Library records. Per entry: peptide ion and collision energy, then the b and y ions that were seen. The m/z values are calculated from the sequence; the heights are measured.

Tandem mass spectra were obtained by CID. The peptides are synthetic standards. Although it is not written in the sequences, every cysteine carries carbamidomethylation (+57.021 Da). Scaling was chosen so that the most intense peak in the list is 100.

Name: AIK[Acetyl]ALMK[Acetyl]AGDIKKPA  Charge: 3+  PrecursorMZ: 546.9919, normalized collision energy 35
```text
* 185.128: 4% b2+
* 187.108: 3% y2+
* 278.694: 3% y5++
* 315.203: 2% y3+
* 355.234: 18% b3+
* 364.719: 1% y7++
* 400.237: 2% y8++
* 420.754: 1% b7++
* 426.271: 4% b4+
* 443.298: 1% y4+
* 485.290: 49% y9++
* 539.355: 3% b5+
* 556.382: 2% y5+
* 607.352: 20% y11++
* 642.871: 79% y12++
* 670.396: 2% b6+
* 726.934: 2% b13++
* 728.430: 100% y7+
* 775.460: 1% b14++
* 799.467: 2% y8+
* 911.538: 1% b8+
```

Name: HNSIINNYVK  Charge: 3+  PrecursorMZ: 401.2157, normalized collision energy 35
```text
* 147.113: 8% y1+
* 170.074: 7% b3++
* 226.616: 52% b4++
* 246.181: 4% y2+
* 252.109: 6% b2+
* 262.147: 2% y4++
* 283.158: 36% b5++
* 319.169: 14% y5++
* 339.141: 10% b3+
* 340.180: 8% b6++
* 375.711: 43% y6++
* 409.245: 8% y3+
* 432.253: 1% y7++
* 452.225: 100% b4+
* 478.733: 17% b8++
* 523.287: 13% y4+
* 528.267: 37% b9++
* 532.790: 1% y9++
* 565.309: 17% b5+
* 637.330: 88% y5+
* 679.352: 2% b6+
* 750.414: 24% y6+
* 956.458: 2% b8+
```

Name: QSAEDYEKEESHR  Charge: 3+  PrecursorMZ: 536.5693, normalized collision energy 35
```text
* 175.119: 3% y1+
* 264.630: 1% y4++
* 312.178: 2% y2+
* 329.151: 2% y5++
* 393.199: 13% y6++
* 399.210: 11% y3+
* 457.720: 5% y7++
* 528.253: 9% y4+
* 531.205: 100% b5+
* 539.252: 25% y8++
* 596.765: 20% y9++
* 657.295: 11% y5+
* 661.286: 10% y10++
* 694.268: 1% b6+
* 696.805: 15% y11++
* 717.294: 1% b12++
* 740.321: 4% y12++
* 785.390: 3% y6+
```

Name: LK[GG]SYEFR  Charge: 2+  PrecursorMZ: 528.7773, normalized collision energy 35
```text
* 175.119: 2% y1+
* 322.187: 31% y2+
* 356.229: 17% b2+
* 443.261: 7% b3+
* 451.230: 5% y3+
* 472.235: 38% y6++
* 606.325: 1% b4+
* 614.293: 13% y4+
* 701.325: 100% y5+
* 735.367: 13% b5+
* 882.436: 2% b6+
* 943.463: 3% y6+
```

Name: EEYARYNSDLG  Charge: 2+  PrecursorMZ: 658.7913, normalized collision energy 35
```text
* 189.123: 2% y2+
* 259.092: 4% b2+
* 304.150: 3% y3+
* 325.151: 2% b5++
* 391.182: 7% y4+
* 412.698: 2% y7++
* 422.156: 2% b3+
* 448.217: 1% y8++
* 463.704: 2% b7++
* 493.193: 4% b4+
* 505.225: 3% y5+
* 507.220: 3% b8++
* 529.749: 7% y9++
* 564.733: 23% b9++
* 594.270: 11% y10++
* 621.275: 100% b10++
* 649.294: 60% b5+
* 668.289: 5% y6+
* 812.357: 6% b6+
* 824.390: 10% y7+
* 895.427: 4% y8+
* 926.400: 13% b7+
* 1013.432: 7% b8+
* 1058.490: 11% y9+
* 1128.459: 19% b9+
```

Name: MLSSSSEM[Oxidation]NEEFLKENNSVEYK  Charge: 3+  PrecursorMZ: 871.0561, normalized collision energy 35
```text
* 310.176: 1% y2+
* 332.164: 1% b3+
* 555.775: 3% y9++
* 612.317: 2% y10++
* 685.851: 4% y11++
* 739.362: 1% y6+
* 750.372: 3% y12++
* 814.894: 2% y13++
* 815.360: 2% b14++
* 853.405: 11% y7+
* 945.433: 8% y15++
* 982.448: 3% y8+
* 983.381: 1% b9+
* 1009.954: 9% y16++
* 1053.470: 23% y17++
* 1096.986: 22% y18++
* 1110.543: 1% y9+
* 1140.502: 23% y19++
* 1184.018: 100% y20++
* 1223.627: 1% y10+
* 1240.560: 7% y21++
* 1241.466: 3% b11+
```

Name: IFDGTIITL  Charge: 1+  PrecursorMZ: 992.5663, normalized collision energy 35
```text
* 376.187: 7% b3+
* 433.208: 3% b4+
* 459.318: 6% y4+
* 534.256: 15% b5+
* 617.387: 6% y6+
* 647.340: 92% b6+
* 732.414: 27% y7+
* 760.424: 100% b7+
* 861.472: 48% b8+
* 879.482: 4% y8+
```

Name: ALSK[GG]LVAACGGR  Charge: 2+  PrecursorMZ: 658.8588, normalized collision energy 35
```text
* 232.140: 2% y2+
* 272.160: 3% b3+
* 289.162: 8% y3+
* 363.729: 2% b6++
* 399.248: 5% b7++
* 434.766: 2% b8++
* 449.193: 35% y4+
* 514.298: 10% b4+
* 520.230: 57% y5+
* 523.282: 16% y9++
* 543.292: 6% b10++
* 566.798: 70% y10++
* 571.803: 6% b11++
* 591.267: 100% y6+
* 623.340: 13% y11++
* 627.382: 61% b5+
* 690.335: 63% y7+
* 726.451: 55% b6+
* 797.488: 29% b7+
* 803.419: 48% y8+
* 868.525: 24% b8+
* 1028.556: 12% b9+
* 1045.557: 4% y9+
* 1085.577: 6% b10+
* 1132.589: 6% y10+
* 1142.599: 2% b11+
```

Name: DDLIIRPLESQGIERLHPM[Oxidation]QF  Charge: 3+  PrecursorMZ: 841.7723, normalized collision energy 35
```text
* 294.145: 2% y2+
* 344.145: 2% b3+
* 441.180: 2% y3+
* 457.229: 2% b4+
* 538.233: 31% y4+
* 669.357: 1% b12++
* 675.292: 2% y5+
* 726.414: 3% b6+
* 729.862: 3% y12++
* 788.376: 2% y6+
* 868.471: 10% b15++
* 899.451: 1% y15++
* 925.013: 17% b16++
* 936.551: 11% b8+
* 977.502: 1% y16++
* 993.542: 100% b17++
* 1034.044: 5% y17++
* 1042.068: 4% b18++
* 1065.594: 6% b9+
* 1073.520: 2% y8+
* 1090.586: 2% y18++
* 1115.586: 10% b19++
* 1579.833: 1% b14+
```

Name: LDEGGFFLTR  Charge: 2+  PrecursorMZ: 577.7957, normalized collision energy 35
```text
* 175.119: 5% y1+
* 229.118: 48% b2+
* 276.167: 38% y2+
* 358.161: 19% b3+
* 389.251: 48% y3+
* 415.182: 9% b4+
* 463.740: 19% y8++
* 472.204: 10% b5+
* 521.254: 8% y9++
* 536.319: 86% y4+
* 619.272: 20% b6+
* 683.388: 34% y5+
* 740.409: 44% y6+
* 766.341: 13% b7+
* 797.430: 92% y7+
* 879.425: 16% b8+
* 926.473: 100% y8+
* 980.472: 6% b9+
* 1041.500: 19% y9+
```

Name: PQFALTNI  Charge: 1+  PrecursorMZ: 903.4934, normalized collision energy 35
```text
* 347.193: 6% y3+
* 373.187: 32% b3+
* 444.224: 55% b4+
* 460.277: 5% y4+
* 531.314: 5% y5+
* 557.308: 100% b5+
* 658.356: 84% b6+
* 678.382: 31% y6+
* 772.399: 98% b7+
* 806.441: 3% y7+
```

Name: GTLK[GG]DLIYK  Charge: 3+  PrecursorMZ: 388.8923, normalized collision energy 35
```text
* 147.113: 8% y1+
* 159.076: 16% b2+
* 212.134: 6% y3++
* 257.653: 29% b4++
* 268.676: 13% y4++
* 272.160: 32% b3+
* 310.176: 43% y2+
* 315.166: 13% b5++
* 326.189: 6% y5++
* 371.708: 73% b6++
* 423.260: 97% y3+
* 428.250: 18% b7++
* 447.258: 53% y6++
* 503.800: 100% y7++
* 509.782: 6% b8++
* 514.298: 8% b4+
* 536.344: 15% y4+
* 554.324: 3% y8++
* 629.325: 10% b5+
* 651.371: 26% y5+
* 742.409: 6% b6+
```